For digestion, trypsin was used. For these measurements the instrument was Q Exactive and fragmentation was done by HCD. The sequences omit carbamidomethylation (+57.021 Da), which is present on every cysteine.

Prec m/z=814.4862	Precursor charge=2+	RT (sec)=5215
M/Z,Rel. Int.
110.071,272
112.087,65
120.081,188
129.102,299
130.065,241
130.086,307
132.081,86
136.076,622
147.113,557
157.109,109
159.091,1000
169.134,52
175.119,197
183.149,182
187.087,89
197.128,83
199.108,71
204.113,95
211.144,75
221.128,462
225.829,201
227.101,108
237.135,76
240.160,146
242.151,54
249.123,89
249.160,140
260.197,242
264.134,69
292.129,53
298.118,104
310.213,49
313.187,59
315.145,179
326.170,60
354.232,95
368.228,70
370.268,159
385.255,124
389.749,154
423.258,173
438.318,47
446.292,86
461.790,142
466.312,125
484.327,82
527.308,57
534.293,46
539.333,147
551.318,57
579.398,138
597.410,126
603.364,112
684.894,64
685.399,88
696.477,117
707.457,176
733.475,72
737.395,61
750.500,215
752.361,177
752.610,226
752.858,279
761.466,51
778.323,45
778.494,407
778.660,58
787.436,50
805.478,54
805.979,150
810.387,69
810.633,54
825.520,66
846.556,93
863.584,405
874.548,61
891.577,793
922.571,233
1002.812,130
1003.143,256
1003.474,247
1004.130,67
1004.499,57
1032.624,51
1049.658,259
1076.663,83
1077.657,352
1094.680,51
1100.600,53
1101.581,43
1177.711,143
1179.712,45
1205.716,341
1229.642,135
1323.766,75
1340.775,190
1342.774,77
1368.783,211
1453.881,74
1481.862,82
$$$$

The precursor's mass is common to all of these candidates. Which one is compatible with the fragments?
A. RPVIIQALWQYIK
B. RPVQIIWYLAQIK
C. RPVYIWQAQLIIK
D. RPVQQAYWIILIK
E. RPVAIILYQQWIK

A: RPVIIQALWQYIK. Matched ions (b and y): 20 for A, 8 for B, 5 for C, 5 for D and 5 for E.

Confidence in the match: 99%
Ions assigned:
immonium W 159.091
b8 891.577
immonium Y 136.076
y1 147.113
b7 778.494
a8 863.584
b9 1077.657
b10 1205.716
y1-NH3 130.086
y1-H2O 129.102
a9 1049.658
y2 260.197
a7 750.500
b11 1368.783
internal WQ 315.145
b6 707.457
y3 423.258
b7(2+) 389.749
prec-NH3(2+) 805.979
b9(2+) 539.333
b5 579.398
b4 466.312
b10(2+) 603.364
b6(2+) 354.232
b11(2+)+i 685.399
b8(2+) 446.292
internal PV 197.128
b12 1481.862
b2-NH3 237.135
internal QY-CO 264.134
immonium R-NH3 112.087
b11(2+) 684.894
y5 737.395
b8-NH3 874.548
internal IQA 313.187
y4 551.318
prec-H2O(2+) 805.478
internal IQ 242.151
internal QY 292.129
internal PV-CO 169.134
b7-NH3 761.466
internal PVI 310.213
a4 438.318
y4-NH3 534.293